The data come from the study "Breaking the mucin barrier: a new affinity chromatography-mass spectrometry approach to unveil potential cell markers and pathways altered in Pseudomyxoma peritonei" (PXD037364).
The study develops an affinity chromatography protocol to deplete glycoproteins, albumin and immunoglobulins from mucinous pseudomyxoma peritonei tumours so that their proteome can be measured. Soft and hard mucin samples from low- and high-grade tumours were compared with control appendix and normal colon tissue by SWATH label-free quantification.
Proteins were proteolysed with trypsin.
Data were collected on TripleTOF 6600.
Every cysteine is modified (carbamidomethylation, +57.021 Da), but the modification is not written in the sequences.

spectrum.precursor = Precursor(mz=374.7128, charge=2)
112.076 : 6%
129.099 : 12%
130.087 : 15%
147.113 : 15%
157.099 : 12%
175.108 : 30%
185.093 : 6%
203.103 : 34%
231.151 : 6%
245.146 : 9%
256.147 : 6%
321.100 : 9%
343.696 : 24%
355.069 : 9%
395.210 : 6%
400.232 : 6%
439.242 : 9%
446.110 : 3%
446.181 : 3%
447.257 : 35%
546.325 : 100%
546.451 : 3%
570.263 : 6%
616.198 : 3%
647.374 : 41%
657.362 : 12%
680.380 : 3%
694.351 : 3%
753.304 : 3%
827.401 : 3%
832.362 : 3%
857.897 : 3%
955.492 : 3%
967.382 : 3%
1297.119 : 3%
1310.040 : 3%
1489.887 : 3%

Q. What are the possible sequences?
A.
1) TTVSNVK: 98%

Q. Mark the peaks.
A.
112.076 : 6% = n/a
129.099 : 12% = n/a
130.087 : 15% = y1-NH3
147.113 : 15% = y1
157.099 : 12% = n/a
175.108 : 30% = a2
185.093 : 6% = b2-H2O
203.103 : 34% = b2
231.151 : 6% = n/a
245.146 : 9% = n/a
256.147 : 6% = n/a
321.100 : 9% = n/a
343.696 : 24% = n/a
355.069 : 9% = n/a
395.210 : 6% = n/a
400.232 : 6% = n/a
439.242 : 9% = n/a
446.110 : 3% = n/a
446.181 : 3% = n/a
447.257 : 35% = y4
546.325 : 100% = y5
546.451 : 3% = n/a
570.263 : 6% = n/a
616.198 : 3% = n/a
647.374 : 41% = y6
657.362 : 12% = n/a
680.380 : 3% = n/a
694.351 : 3% = n/a
753.304 : 3% = n/a
827.401 : 3% = n/a
832.362 : 3% = n/a
857.897 : 3% = n/a
955.492 : 3% = n/a
967.382 : 3% = n/a
1297.119 : 3% = n/a
1310.040 : 3% = n/a
1489.887 : 3% = n/a

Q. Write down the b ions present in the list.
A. b2.

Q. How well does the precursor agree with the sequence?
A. We calculate m/z 374.7136, so the error is -2.2 ppm.

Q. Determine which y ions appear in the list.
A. y1, y4, y5 and y6.

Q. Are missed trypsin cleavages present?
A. No, none.